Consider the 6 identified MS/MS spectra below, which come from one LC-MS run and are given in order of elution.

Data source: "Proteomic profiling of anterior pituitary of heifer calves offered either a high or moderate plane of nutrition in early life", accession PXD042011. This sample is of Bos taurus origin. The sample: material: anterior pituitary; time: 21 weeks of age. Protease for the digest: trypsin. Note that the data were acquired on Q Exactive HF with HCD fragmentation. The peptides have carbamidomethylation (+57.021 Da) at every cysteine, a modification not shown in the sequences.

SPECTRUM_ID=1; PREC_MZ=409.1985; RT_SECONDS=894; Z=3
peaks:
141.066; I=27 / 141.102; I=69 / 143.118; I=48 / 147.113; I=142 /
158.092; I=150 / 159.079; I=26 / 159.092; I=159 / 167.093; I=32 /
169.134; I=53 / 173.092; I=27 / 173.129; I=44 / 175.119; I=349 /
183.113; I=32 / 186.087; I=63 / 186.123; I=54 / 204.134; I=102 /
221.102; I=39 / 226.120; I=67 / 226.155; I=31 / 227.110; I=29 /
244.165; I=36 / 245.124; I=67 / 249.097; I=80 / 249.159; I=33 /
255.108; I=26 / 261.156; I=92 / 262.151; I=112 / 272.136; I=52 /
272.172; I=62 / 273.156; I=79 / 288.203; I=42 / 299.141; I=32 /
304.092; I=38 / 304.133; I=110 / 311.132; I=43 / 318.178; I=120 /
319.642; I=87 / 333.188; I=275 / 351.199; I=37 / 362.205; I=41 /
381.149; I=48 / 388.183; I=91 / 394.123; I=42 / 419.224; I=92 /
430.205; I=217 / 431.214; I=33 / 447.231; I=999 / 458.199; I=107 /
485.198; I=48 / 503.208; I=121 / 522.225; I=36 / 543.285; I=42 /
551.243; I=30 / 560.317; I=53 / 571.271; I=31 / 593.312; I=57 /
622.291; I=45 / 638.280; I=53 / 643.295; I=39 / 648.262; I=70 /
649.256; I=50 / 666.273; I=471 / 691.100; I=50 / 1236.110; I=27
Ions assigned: 158.092 (y1-NH3), 175.119 (y1), 186.087 (int(NA)), 186.123 (int(GK)), 245.124 (y2-NH3), 262.151 (y2), 273.156 (b3), 333.188 (y3), 388.183 (b4), 394.123 (int(DDY)), 430.205 (y4-NH3), 447.231 (y4), 485.198 (b5-H2O), 503.208 (b5), 543.285 (y5-NH3), 560.317 (y5), 638.280 (a6), 648.262 (b6-H2O), 666.273 (b6)
Sequence: SGKDDYINASR
Confidence: high, 99%
Share of listed intensity explained: 57%

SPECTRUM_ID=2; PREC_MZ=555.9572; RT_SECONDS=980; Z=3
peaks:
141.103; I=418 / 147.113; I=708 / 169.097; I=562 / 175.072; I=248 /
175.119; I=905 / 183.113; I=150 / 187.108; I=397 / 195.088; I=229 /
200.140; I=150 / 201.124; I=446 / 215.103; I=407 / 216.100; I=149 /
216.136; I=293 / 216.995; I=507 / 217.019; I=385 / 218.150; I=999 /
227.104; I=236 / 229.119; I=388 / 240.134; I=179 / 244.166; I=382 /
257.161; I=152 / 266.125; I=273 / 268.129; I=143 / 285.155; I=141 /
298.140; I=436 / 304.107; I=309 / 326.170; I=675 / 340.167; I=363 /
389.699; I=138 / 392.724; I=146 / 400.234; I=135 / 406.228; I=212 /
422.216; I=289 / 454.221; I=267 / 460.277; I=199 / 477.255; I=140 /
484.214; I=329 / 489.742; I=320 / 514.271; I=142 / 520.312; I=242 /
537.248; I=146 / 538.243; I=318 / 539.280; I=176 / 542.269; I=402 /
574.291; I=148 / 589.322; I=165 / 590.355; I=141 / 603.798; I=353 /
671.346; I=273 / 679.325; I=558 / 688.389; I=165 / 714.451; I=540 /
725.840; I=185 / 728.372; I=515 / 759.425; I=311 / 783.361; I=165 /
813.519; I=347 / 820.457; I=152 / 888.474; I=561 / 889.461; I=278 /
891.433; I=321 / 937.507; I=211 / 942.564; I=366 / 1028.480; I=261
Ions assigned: 147.113 (y1), 200.140 (y2-H2O), 201.124 (y2-NH3), 218.150 (y2), 340.167 (b5²⁺), 389.699 (b6²⁺), 454.221 (b7²⁺), 460.277 (y4), 489.742 (b8²⁺), 514.271 (a4), 539.280 (b9²⁺), 542.269 (b4), 589.322 (y5), 603.798 (b10²⁺), 679.325 (b5), 688.389 (y6), 759.425 (y7), 888.474 (y8)
Sequence: ERQQHVEAVELEAK
Confidence: high, 99%
Share of listed intensity explained: 32%
Probable co-eluting peptide: APEVTIQKPK [z=2] - 169.097 (b2), 244.166 (y2), 298.140 (b3), 714.451 (y6), 813.519 (y7), 942.564 (y8)

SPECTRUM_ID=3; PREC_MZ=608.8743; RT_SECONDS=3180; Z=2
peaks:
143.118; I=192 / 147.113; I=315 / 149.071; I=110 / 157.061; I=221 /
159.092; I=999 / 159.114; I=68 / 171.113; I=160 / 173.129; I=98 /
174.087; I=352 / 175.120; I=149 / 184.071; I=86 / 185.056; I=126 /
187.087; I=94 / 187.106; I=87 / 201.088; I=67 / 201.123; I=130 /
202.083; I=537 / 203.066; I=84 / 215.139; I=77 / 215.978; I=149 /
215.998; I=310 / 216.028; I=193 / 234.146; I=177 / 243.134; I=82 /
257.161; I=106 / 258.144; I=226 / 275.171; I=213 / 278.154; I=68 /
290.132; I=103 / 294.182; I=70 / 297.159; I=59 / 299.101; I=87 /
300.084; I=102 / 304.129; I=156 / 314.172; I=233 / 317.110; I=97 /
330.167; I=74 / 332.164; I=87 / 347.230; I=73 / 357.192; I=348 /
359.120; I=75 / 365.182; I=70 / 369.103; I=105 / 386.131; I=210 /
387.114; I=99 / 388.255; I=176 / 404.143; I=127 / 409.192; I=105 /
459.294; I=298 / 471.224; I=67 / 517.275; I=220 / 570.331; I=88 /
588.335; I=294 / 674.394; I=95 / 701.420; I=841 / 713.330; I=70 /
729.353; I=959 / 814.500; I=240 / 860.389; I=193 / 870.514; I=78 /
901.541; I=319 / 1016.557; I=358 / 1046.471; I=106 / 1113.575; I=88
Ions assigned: 147.113 (y1), 234.146 (y2), 347.230 (y3), 674.394 (b5), 870.514 (b7)
Sequence: RQLYLPVLSK
Confidence: fairly high, 90%
Share of listed intensity explained: 6%
Probable co-eluting peptide: NSDSILEAIQK [z=2] - 202.083 (b2), 275.171 (y2), 317.110 (b3), 388.255 (y3), 404.143 (b4), 459.294 (y4), 588.335 (y5), 701.420 (y6), 814.500 (y7), 901.541 (y8), 1016.557 (y9)

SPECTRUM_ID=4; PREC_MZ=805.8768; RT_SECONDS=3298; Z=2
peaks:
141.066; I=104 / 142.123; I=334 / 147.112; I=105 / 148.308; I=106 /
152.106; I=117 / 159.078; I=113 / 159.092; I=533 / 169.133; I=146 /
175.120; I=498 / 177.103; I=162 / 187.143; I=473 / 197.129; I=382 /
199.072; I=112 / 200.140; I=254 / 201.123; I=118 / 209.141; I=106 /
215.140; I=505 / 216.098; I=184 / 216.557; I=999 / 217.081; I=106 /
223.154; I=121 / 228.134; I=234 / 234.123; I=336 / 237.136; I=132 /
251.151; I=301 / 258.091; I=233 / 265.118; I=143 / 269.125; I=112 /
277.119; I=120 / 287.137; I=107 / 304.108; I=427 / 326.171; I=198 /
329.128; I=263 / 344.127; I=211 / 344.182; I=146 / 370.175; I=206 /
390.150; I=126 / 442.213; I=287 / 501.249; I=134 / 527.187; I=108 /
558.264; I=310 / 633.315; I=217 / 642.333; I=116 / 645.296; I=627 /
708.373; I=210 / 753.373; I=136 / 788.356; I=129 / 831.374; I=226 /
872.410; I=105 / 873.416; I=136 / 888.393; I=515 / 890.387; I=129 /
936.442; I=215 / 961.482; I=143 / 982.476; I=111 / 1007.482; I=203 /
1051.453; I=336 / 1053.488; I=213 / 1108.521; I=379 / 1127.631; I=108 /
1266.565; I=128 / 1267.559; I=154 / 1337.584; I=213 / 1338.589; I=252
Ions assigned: 175.120 (y1), 258.091 (b3-H2O), 390.150 (b4), 936.442 (y7), 1007.482 (y8), 1108.521 (y9)
Sequence: MGSNLTANEEEFLR
Confidence: fairly high, 90%
Share of listed intensity explained: 11%

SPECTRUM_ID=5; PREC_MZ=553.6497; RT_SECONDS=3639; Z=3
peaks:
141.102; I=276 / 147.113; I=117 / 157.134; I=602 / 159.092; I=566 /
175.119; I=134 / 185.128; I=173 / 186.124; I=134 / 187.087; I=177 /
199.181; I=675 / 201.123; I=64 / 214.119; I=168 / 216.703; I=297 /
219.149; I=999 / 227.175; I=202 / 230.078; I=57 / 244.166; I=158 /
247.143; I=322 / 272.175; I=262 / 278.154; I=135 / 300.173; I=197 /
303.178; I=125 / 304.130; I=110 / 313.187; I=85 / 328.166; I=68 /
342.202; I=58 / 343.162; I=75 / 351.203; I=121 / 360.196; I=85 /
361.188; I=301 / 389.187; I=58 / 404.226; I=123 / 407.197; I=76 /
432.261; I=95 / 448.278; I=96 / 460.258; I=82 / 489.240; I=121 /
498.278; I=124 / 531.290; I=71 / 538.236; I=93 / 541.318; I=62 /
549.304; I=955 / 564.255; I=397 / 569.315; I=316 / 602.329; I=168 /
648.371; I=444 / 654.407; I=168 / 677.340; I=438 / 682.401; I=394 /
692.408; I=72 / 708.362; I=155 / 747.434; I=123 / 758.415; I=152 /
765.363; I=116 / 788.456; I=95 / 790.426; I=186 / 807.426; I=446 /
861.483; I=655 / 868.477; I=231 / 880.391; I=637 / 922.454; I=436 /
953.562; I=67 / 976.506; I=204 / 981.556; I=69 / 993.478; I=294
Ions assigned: 175.119 (y1), 342.202 (y6-H2O²⁺), 351.203 (y6²⁺), 360.196 (y3), 489.240 (y4), 602.329 (y5), 758.415 (y7), 788.456 (b7)
Sequence: IHHLSSLLGVLEQGR
Confidence: fairly high, 90%
Share of listed intensity explained: 6%
Probable co-eluting peptide: FVNVVPTFGK [z=2] - 147.113 (y1), 247.143 (b2), 361.188 (b3), 460.258 (b4), 549.304 (y5), 648.371 (y6), 861.483 (y8)

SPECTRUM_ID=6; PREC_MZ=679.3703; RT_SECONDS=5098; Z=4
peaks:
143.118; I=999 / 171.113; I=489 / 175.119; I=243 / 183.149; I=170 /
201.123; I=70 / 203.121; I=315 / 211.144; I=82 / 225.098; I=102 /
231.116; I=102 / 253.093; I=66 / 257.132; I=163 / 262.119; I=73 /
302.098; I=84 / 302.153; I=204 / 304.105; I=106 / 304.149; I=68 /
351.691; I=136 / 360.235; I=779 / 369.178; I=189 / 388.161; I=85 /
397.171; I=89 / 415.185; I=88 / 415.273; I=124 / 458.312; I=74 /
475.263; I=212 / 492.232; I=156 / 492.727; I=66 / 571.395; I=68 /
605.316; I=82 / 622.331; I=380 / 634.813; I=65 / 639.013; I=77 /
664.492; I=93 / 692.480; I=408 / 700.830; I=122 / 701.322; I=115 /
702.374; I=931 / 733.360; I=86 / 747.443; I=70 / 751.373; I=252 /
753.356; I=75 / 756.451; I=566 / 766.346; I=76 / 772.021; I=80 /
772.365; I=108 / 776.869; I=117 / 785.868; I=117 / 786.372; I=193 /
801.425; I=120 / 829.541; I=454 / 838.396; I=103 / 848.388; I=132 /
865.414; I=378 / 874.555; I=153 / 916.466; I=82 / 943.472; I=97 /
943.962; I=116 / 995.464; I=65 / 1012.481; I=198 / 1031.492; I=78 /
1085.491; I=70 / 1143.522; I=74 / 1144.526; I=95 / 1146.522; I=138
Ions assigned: 175.119 (y1), 351.691 (y5²⁺), 415.273 (b7²⁺), 492.232 (y3), 605.316 (y4), 692.480 (b6), 702.374 (y5), 772.365 (y12-H2O²⁺), 829.541 (b7), 838.396 (y14²⁺), 916.466 (y7), 943.472 (y16²⁺), 1031.492 (y8), 1146.522 (y9)
Sequence: RPVLLLHPLGGWTKDDDVPLMWR
Confidence: fairly high, 90%
Share of listed intensity explained: 27%